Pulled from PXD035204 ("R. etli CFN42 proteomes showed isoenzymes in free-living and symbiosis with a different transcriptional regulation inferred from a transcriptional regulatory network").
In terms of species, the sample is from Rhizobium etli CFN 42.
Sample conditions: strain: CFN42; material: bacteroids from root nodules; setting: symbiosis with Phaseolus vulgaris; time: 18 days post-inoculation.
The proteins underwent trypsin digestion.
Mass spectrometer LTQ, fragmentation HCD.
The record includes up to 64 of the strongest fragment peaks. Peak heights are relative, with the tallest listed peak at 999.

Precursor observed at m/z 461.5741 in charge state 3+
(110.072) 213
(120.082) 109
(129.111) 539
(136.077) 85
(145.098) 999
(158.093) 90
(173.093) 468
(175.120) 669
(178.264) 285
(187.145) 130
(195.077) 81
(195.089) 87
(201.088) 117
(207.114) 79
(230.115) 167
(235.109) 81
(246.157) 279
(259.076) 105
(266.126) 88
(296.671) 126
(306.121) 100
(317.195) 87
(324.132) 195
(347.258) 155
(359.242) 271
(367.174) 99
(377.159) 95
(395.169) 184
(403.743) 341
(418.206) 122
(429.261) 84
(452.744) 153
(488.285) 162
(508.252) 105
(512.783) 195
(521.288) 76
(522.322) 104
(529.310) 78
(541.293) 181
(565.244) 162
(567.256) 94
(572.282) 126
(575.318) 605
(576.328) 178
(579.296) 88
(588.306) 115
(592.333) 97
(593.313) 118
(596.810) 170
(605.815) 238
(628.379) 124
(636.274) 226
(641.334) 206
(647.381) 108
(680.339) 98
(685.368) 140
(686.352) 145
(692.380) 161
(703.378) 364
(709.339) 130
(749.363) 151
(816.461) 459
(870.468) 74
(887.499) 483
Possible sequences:
- TAEGHALQSEIAR, 99%
Modified residues: none
Elemental formula: C57H95N19O21
Calculated monoisotopic mass: 1381.6950 Da
Error: +4.0 ppm
Protein: Hypothetical conserved protein (RHE_CH01976, Q2K8S5)
Location: 127-139
Taxon: Rhizobium etli
Measured neutral mass: 1381.700 Da
What each peak is: y1+ (175.120), y2+ (246.157), y3+ (359.242), y4+ (488.285), y5+ (575.318), y6+ (703.378), y7+ (816.461), y8+ (887.499), y9++ (512.783), y10++ (541.293), y11++ (605.815), y12++ (641.334), b2+ (173.093), b6+ (567.256), b7+ (680.339), y1-NH3+ (158.093), y6-H2O+ (685.368), y6-NH3+ (686.352), y8-NH3+ (870.468), y11-H2O++ (596.810), a2+ (145.098), internal-GH (195.089), internal-AE (201.088), internal-GHA (266.126), internal-EGH-H2O (306.121), internal-EGH (324.132), internal-AEGH (395.169), H immonium (110.072)